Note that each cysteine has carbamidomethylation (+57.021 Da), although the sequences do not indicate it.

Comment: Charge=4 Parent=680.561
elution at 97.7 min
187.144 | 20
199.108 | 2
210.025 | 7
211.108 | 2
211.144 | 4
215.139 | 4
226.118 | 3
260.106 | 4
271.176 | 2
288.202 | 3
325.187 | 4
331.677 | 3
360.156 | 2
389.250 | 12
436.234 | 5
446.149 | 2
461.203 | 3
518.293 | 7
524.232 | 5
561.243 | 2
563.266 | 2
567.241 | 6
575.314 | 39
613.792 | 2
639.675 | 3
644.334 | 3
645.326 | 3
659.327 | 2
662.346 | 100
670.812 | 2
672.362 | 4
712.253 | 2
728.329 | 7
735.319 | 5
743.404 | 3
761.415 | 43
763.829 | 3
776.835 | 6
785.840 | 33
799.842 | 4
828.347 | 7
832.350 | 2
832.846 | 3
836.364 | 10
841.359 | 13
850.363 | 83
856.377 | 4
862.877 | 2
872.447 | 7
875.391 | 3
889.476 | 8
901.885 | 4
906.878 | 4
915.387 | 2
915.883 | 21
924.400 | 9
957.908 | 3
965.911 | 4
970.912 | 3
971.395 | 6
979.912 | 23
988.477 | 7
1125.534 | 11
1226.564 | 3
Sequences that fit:
#1 TPFDERELHTNDDEMQVSGETLR, 99%
PTMs: none
Formula: C112H175N33O44S
Calculated monoisotopic mass: 2718.2191 Da
Explained intensity: 84%
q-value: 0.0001
Peak assignments: 288.202: y2 | 389.250: y3 | 518.293: y4 | 575.314: y5 | 662.346: y6 | 331.677: y6++ | 761.415: y7 | 889.476: y8 | 199.108: b2 | 461.203: b4 | 875.391: b7 | 988.477: b8 | 1125.534: b9 | 563.266: b9++ | 613.792: b10++ | 670.812: b11++ | 728.329: b12++ | 785.840: b13++ | 524.232: b13+++ | 850.363: b14++ | 567.241: b14+++ | 915.883: b15++ | 979.912: b16++ | 271.176: y2-NH3 | 644.334: y6-H2O | 645.326: y6-NH3 | 743.404: y7-H2O | 872.447: y8-NH3 | 436.234: y8-H2O++ | 776.835: b13-H2O++ | 841.359: b14-H2O++ | 906.878: b15-H2O++ | 970.912: b16-H2O++ | 971.395: b16-NH3++ | 187.144: internal TL-CO | 215.139: internal TL | 260.106: internal MQ | 360.156: internal PFD | 446.149: internal TNDD

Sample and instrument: The study's record names Leishmania tarentolae and Trypanosoma cruzi cruzi. The digestion used trypsin. The mass spectrometer used for acquisition was Q Exactive.